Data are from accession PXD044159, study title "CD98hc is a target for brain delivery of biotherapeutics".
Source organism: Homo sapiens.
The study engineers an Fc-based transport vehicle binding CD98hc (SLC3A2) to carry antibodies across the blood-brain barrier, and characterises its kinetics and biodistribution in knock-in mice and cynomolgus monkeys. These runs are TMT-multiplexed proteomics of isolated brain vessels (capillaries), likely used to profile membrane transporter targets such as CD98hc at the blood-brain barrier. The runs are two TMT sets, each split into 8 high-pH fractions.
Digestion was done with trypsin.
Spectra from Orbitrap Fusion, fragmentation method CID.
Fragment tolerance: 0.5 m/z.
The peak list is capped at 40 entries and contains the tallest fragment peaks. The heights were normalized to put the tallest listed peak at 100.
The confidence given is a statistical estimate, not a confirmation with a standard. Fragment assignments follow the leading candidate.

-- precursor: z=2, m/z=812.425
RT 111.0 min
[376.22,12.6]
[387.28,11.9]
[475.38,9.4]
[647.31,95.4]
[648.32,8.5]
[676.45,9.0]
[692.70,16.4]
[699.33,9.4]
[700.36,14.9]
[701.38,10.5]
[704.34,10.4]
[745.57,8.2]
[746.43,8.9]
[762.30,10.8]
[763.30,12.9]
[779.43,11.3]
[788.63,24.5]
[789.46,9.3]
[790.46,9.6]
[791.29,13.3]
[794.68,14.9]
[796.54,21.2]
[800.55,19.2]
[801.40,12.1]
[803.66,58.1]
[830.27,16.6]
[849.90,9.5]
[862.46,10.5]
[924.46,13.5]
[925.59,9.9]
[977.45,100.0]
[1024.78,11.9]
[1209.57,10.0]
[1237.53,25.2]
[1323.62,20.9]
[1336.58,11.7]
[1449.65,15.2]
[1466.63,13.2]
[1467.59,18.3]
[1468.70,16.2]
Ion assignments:
  387.28 y3
  647.31 y5
  762.30 y6
  1209.57 y11
  1323.62 y12
  676.45 b5
  763.30 b6
  862.46 b7
  977.45 b8
  1237.53 b10
  1336.58 b11
  1449.65 b12
  803.66 p-H2O^2
Candidate sequences:
- (+229.16)-ANGGFSVDMEVLR	very high, 99%
Chemical formula: C67[13C]4H115N18[15N]O22S
Matched intensity: 53%
Bonds covered: 9 of 12
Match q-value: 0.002
Source protein: Synapsin-1 (SYN1, P17600)
Residues: 157-169
Neutral mass: 1622.835 Da